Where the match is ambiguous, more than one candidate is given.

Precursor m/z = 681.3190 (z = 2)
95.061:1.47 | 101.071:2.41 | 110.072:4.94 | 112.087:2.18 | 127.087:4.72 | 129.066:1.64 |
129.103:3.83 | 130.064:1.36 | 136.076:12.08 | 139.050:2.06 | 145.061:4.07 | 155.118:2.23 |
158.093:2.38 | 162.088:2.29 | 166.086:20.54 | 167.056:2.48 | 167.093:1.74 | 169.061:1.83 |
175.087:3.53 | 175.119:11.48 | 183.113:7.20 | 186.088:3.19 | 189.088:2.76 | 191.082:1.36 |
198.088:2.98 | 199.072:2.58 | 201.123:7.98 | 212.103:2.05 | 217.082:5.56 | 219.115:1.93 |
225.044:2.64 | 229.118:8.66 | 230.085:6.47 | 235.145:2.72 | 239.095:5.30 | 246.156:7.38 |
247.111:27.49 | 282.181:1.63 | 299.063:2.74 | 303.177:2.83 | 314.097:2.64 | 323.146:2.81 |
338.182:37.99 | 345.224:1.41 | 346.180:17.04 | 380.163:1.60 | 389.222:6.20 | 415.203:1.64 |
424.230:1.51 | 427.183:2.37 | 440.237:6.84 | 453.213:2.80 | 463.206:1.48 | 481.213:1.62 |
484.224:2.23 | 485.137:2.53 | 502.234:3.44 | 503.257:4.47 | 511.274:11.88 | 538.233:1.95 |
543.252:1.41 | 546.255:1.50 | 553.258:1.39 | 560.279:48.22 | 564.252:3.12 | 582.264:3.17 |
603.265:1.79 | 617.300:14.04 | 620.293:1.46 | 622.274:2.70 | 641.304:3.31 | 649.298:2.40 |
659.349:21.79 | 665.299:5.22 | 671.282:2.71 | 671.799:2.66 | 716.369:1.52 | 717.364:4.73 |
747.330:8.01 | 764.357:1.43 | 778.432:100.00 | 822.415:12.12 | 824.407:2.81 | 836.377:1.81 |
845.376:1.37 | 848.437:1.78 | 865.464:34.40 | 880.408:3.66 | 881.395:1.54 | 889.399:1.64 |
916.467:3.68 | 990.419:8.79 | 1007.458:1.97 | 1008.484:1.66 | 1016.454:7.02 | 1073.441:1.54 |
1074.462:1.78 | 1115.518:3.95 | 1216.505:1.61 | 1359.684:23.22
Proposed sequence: VM(+15.99)VC(+47.98)SPGLAHQR - high
Modified residues: oxidation on M2 and trioxidation on C4
Molecular formula: C54H92N18O19S2
Calculated mass: 1360.6228 Da
Error: +0.5 ppm
Matched intensity: 38%
From protein: Arginine deiminase (arcA, P13981)
Location: 20-31
Residues the ladder does not order: V1-M2, P6-L8
Fragment ions: 101.07 Imm-Q; 110.07 Imm-H; 112.09 Imm-R-NH3; 158.09 y1-NH3; 175.12 y1; 183.11 b2-CH4SO; 219.12 a2; 247.11 b2; 282.18 b3-CH4SO; 303.18 y2; 346.18 b3; 424.23 y8-H2O^2; 440.24 y3; 485.14 int M(+15.99)VC(+47.98)S; 511.27 y4; 778.43 y7; 848.44 y8-NH3; 865.46 y8; 1016.45 y9; 1115.52 y10

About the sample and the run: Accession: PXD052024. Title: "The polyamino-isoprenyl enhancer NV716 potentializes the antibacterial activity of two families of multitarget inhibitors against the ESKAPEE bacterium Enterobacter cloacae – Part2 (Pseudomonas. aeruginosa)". Taxon: Pseudomonas aeruginosa BWHPSA046. Conditions of this sample: strain: PAO1; material: total cell lysate; extract: streptavidin enrichment of desthiobiotin-clicked proteins. enzyme=trypsin. Source instrument: Q Exactive Plus. Fragments with a clear isotope pattern were recalculated as singly charged ions.